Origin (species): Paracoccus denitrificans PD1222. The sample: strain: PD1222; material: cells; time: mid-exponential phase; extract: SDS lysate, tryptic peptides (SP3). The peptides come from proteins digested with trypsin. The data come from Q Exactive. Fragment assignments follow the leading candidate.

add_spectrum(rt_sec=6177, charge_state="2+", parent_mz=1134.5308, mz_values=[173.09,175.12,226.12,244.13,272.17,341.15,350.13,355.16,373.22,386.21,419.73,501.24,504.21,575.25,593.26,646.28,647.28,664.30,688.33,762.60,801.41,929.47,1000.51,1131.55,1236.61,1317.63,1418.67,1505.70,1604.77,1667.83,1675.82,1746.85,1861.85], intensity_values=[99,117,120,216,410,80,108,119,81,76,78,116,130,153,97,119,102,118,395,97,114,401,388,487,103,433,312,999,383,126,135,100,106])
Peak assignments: 175.12 (y1 +R), 272.17 (y2 +P), 373.22 (y3 +T), 688.33 (y6 +GEE), 801.41 (y7 +I), 929.47 (y9 +GA), 1000.51 (y10 +A), 1131.55 (y11 +M), 1317.63 (y12 +W), 1418.67 (y13 +T), 1505.70 (y14 +S), 1604.77 (y15 +V), 1675.82 (y16 +A), 1746.85 (y17 +A), 173.09 (b2 +TA), 244.13 (b3 +A), 593.26 (b6 +YDA), 664.30 (b7 +A), 226.12 (b3-H2O), 504.21 (b5-H2O), 575.25 (b6-H2O), 646.28 (b7-H2O), 350.13 (AYD internal)
Best match: TAAYDAAVSTWMAGAIGEETPR, 99%
Chemical formula: C98H150N26O34S | Monoisotopic mass: 2267.0528 Da | Explained intensity: 86% | Bond coverage: 16 of 21 | Neutral mass: 2267.047 Da